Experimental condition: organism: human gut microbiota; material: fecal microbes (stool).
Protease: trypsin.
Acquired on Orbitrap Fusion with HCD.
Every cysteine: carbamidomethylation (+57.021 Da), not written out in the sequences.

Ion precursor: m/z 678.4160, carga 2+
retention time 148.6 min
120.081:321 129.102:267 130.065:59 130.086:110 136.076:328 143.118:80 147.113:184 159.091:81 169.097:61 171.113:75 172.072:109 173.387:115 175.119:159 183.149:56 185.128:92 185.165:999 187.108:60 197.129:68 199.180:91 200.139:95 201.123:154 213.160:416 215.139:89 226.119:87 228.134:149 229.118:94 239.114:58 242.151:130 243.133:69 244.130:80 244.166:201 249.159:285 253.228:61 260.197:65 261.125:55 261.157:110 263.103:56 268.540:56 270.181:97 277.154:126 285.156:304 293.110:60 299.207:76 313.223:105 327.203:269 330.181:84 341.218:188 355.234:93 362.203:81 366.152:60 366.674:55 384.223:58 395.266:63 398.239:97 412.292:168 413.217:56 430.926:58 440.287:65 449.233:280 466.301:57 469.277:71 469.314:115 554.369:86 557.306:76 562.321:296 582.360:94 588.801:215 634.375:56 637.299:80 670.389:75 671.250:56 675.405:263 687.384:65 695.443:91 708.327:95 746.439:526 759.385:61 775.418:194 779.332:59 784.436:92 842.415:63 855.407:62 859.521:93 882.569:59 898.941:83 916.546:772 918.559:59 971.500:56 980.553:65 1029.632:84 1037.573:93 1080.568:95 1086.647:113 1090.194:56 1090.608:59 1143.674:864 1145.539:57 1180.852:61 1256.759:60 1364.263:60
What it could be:
- VLGGLGIAIISTNK | very high, 99%
Mods: none
Chemical formula: C61H110N16O18
Theoretical neutral mass: 1354.8184 Da
Cleavages seen: 13 of 13
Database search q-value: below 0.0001
Order not fixed by the main ion series: none
Ion assignments: 129.10 y1-H2O; 130.09 y1-NH3; 143.12 int LG-CO; 147.11 y1; 171.11 int LG; 185.13 int IA; 185.17 a2; 201.12 int IS; 213.16 b2; 228.13 int LGG; 242.15 int GIA; 244.13 y2-NH3; 261.16 y2; 270.18 b3; 285.16 int GGLG; 299.21 a4; 327.20 b4; 341.22 int LGGL; 355.23 int LGIA; 362.20 y3; 412.29 a5; 440.29 b5; 449.23 y4; 562.32 y5; 675.41 y6; 746.44 y7; 859.52 y8; 916.55 y9; 1029.63 y10; 1086.65 y11; 1143.67 y12; 1256.76 y13